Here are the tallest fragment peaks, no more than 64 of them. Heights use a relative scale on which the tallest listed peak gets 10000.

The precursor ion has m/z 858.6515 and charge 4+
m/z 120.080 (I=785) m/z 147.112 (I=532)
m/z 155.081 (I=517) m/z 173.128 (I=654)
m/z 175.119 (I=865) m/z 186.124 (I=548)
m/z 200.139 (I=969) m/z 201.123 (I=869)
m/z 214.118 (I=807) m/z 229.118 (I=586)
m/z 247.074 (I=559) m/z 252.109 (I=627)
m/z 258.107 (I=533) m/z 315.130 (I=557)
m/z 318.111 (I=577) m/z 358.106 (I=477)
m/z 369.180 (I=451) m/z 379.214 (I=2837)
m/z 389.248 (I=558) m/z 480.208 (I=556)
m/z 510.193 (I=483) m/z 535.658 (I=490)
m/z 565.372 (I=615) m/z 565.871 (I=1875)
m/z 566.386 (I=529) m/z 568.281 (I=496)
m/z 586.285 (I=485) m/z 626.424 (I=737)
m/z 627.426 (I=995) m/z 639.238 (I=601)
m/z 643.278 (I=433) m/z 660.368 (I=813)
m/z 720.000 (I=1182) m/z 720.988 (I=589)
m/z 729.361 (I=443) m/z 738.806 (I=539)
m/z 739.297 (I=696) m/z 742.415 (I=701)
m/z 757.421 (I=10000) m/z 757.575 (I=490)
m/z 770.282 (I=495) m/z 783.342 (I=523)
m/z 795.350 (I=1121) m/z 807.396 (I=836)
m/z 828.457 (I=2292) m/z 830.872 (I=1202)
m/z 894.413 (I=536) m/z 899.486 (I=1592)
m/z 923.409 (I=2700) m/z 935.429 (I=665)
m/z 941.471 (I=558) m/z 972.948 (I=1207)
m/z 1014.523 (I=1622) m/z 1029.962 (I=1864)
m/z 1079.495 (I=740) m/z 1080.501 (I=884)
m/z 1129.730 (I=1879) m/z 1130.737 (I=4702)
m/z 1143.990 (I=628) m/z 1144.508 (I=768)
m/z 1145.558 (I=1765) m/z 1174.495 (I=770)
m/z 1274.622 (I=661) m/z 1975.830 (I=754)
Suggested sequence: NHEEEMKEFSSQLAGQVNVEMDAAPGVDLTR (firm, 99%)
PTMs: none | Calculated monoisotopic mass: 3430.5769 Da | Mass error: -0.0 ppm | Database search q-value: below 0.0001 | Protein: Keratin, type I cytoskeletal 15 (KRT15, P19012) | Protein positions: 243-273 | Observed mass: 3430.577 Da | Residues whose order the peaks leave open: N1-H2, K7-F9, S10-Q12, G15-Q16, G26-D28, L29-T30
Matched peaks: 757.421 (y7), 379.214 (y7++), 923.409 (b16++), 828.457 (y8), 1029.962 (b18++), 1145.558 (y11), 1014.523 (y10), 899.486 (y9), 972.948 (b17++), 830.872 (b14++), 720.000 (b19+++), 795.350 (b13++), 201.123 (int. VE-CO), 175.119 (y1), 660.368 (y6), 214.118 (int. VN), 120.080 (F immonium), 1174.495 (b9), 1079.495 (b19++), 252.109 (b2), 639.238 (b5), 229.118 (int. VE), 318.111 (int. MDA), 247.074 (int. MD), 389.248 (y3), 186.124 (y3-H2O++), 738.806 (b12++), 258.107 (int. DAA), 155.081 (int. PG), 770.282 (b6), 510.193 (b4)

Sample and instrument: Sampled organism(s): Homo sapiens. Recorded for this sample: strain: HaCaT; material: keratinocyte cell lysate; medium: DMEM with 10% fetal bovine serum. Digestion enzyme: trypsin. Recorded with HCD fragmentation (instrument: Orbitrap Fusion).